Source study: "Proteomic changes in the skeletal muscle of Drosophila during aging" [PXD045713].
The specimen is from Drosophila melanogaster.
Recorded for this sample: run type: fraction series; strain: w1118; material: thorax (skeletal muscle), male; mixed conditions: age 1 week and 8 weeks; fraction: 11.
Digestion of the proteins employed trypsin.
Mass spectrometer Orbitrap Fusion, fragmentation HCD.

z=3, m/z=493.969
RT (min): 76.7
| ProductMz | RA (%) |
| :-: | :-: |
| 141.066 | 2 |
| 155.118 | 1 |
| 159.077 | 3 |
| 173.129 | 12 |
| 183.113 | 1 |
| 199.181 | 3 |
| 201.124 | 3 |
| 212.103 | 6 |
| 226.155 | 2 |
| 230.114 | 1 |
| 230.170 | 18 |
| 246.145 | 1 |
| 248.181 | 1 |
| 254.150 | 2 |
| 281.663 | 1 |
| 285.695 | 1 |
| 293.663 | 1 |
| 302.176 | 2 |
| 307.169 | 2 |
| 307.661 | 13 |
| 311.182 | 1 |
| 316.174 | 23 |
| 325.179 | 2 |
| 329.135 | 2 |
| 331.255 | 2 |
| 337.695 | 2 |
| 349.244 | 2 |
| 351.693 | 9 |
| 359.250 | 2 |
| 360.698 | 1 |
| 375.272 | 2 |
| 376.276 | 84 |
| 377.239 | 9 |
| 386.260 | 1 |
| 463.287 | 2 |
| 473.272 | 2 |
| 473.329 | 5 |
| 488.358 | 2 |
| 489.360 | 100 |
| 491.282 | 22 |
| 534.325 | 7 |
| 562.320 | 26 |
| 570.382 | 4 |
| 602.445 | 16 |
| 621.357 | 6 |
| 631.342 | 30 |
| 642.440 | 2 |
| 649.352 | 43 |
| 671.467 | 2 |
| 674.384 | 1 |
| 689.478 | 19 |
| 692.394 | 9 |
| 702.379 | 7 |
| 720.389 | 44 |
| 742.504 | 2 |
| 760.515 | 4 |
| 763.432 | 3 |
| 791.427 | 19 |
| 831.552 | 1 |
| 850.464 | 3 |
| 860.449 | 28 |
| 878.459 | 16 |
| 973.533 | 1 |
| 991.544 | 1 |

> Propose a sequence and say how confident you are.
  (+229.16)-FNASAASLLK(+229.16) [0.99]

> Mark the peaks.
m/z 141.066: int(AS-18)
m/z 159.077: int(AS)
m/z 173.129: int(SL-28)
m/z 183.113: int(SL-18)
m/z 201.124: int(SL)
m/z 212.103: int(ASA-18)
m/z 230.114: int(ASA)
m/z 230.170: cleaved tag
m/z 349.244: a1
m/z 359.250: y1-17
m/z 376.276: y1
m/z 377.239: b1
m/z 463.287: a2
m/z 473.272: b2-18
m/z 489.360: y2
m/z 491.282: b2
m/z 534.325: a3
m/z 562.320: b3
m/z 602.445: y3
m/z 621.357: a4
m/z 631.342: b4-18
m/z 649.352: b4
m/z 671.467: y4-18
m/z 689.478: y4
m/z 692.394: a5
m/z 702.379: b5-18
m/z 720.389: b5
m/z 742.504: y5-18
m/z 760.515: y5
m/z 763.432: a6
m/z 791.427: b6
m/z 831.552: y6
m/z 850.464: a7
m/z 860.449: b7-18
m/z 878.459: b7
m/z 973.533: b8-18
m/z 991.544: b8

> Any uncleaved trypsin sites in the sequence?
No site was missed.